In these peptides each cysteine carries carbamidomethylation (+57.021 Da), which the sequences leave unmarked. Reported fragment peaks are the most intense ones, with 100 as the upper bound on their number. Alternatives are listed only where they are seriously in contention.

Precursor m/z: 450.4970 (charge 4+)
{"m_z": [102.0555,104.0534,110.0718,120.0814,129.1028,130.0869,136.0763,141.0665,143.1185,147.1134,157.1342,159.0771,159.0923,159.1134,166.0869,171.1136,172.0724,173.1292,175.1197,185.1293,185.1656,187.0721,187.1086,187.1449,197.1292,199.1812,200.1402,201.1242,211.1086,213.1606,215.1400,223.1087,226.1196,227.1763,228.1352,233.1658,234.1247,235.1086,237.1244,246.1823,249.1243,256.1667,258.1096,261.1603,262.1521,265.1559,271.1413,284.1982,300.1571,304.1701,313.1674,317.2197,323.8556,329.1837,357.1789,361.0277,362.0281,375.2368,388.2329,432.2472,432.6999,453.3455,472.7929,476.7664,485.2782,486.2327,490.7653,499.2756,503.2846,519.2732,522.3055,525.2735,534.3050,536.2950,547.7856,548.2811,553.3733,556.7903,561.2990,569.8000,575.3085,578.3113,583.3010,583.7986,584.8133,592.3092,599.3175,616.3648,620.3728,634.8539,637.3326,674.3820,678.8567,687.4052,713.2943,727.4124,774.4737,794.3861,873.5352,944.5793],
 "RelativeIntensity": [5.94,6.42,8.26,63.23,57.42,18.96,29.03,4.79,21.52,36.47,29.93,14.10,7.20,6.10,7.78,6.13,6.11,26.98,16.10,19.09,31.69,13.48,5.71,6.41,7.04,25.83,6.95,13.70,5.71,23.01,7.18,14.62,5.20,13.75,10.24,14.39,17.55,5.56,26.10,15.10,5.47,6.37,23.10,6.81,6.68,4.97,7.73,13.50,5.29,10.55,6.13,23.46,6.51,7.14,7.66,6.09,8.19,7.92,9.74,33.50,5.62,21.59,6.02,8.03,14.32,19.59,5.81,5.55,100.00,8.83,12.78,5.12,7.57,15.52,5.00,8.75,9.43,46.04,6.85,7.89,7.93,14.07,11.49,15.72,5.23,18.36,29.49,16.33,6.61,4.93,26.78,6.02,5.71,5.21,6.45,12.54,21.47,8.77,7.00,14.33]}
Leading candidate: AREELKNGVDALADAVK (prob. 99%)
Molecular formula: C76H131N23O27 | Stretches of unproven order: A1-E4, N7-V9
Fragment assignments: Imm-E = 102.0555 | y1-H2O+ = 129.1028 | y1-NH3+ = 130.0869 | y1+ = 147.1134 | y3++ = 159.1134 | b4-NH3++ = 235.1086 | y2+ = 246.1823 | ALA internal = 256.1667 | ADA internal = 258.1096 | NGV internal = 271.1413 | DAL internal = 300.1571 | y3+ = 317.2197 | ADAV internal = 357.1789 | y4+ = 432.2472 | y5-H2O+ = 485.2782 | b4+ = 486.2327 | b9-NH3++ = 490.7653 | b9++ = 499.2756 | y5+ = 503.2846 | b10-H2O++ = 547.7856 | b10-NH3++ = 548.2811 | b10++ = 556.7903 | b11-H2O++ = 583.3010 | b11-NH3++ = 583.7986 | b11++ = 592.3092 | b5+ = 599.3175 | y6+ = 616.3648 | y7+ = 687.4052 | b6+ = 727.4124

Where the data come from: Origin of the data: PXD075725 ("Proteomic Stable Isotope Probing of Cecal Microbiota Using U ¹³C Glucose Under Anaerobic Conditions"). Experimental condition: organism: mouse cecal microbiota; treatment: 100% U-13C glucose labelling; medium: deoxygenated M9 medium with 0.3 g/L sodium thioglycolate; setting: anaerobic incubation. The digesting enzyme was trypsin. Tandem mass spectra were obtained on Orbitrap Fusion Lumos by means of HCD fragmentation.